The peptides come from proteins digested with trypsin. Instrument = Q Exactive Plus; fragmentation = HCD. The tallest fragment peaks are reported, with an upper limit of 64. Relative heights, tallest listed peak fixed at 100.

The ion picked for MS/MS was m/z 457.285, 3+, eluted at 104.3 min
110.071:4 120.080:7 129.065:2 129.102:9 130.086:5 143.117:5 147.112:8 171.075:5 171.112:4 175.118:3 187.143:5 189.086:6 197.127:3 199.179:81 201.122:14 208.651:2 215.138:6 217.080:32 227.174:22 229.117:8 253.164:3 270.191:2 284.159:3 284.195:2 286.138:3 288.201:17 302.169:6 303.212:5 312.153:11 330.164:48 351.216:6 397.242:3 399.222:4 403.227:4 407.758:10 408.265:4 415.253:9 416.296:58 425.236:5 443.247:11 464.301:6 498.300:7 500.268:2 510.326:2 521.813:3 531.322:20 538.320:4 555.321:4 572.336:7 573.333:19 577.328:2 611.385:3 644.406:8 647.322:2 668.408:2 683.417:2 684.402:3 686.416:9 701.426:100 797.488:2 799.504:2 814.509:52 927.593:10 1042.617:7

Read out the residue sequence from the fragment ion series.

Converting the precursor at m/z 457.285 (3+) to neutral mass gives 1368.833 Da.

Start at 19.018 (water plus a proton) and follow the y series from the C-terminus:
y1 147.112: +128.094 = K
y2 303.212: +156.100 = R
y3 416.296: +113.084 = L/I
y4 531.322: +115.026 = D
y5 644.406: +113.084 = L/I
y6 701.426: +57.020 = G
y7 814.509: +113.083 = L/I
y8 927.593: +113.084 = L/I
y9 1042.617: +115.024 = D
MH+ - last y ion: 327.22 = a gap, left open

Series: b; read from: N-terminus; start: a proton (1.007):
b2 227.174: +226.167 = a gap consistent with L/I + L/I
b4 443.247: +216.073 = a gap, perhaps D + T, or E + S

Given the precursor mass, the b ion at 227.174 and the y ion at 1042.617 break bonds that are 101.06 apart: T

Together the steps give (226.167 Da)TDLLGLDLRK, with each open stretch written as its mass. L is written for L/I.

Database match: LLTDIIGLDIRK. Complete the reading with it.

Gap 226.167 -> LL (226.168)
Total: 1368.834 Da calculated, 1368.833 Da from the precursor.

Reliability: firm
Assignments: 147.11 -> y1 | 303.21 -> y2 | 416.30 -> y3 | 208.65 -> y3^2+ | 531.32 -> y4 | 644.41 -> y5 | 701.43 -> y6 | 351.22 -> y6^2+ | 814.51 -> y7 | 407.76 -> y7^2+ | 927.59 -> y8 | 464.30 -> y8^2+ | 1042.62 -> y9 | 521.81 -> y9^2+ | 572.34 -> y10^2+ | 227.17 -> b2 | 443.25 -> b4 | 129.10 -> y1-H2O | 130.09 -> y1-NH3 | 683.42 -> y6-H2O | 684.40 -> y6-NH3 | 797.49 -> y7-NH3 | 425.24 -> b4-H2O | 538.32 -> b5-H2O | 199.18 -> a2 | 415.25 -> a4 | 143.12 -> int IG-CO | 171.11 -> int IG | 187.14 -> int LT-CO | 189.09 -> int TD-CO | 197.13 -> int LT-H2O | 201.12 -> int DI-CO | 215.14 -> int LT | 217.08 -> int TD | 229.12 -> int DI | 270.19 -> int IR | 284.20 -> int IIG | 286.14 -> int GLD | 312.15 -> int LTD-H2O | 330.16 -> int LTD | 399.22 -> int DIIG | 498.30 -> int LDIR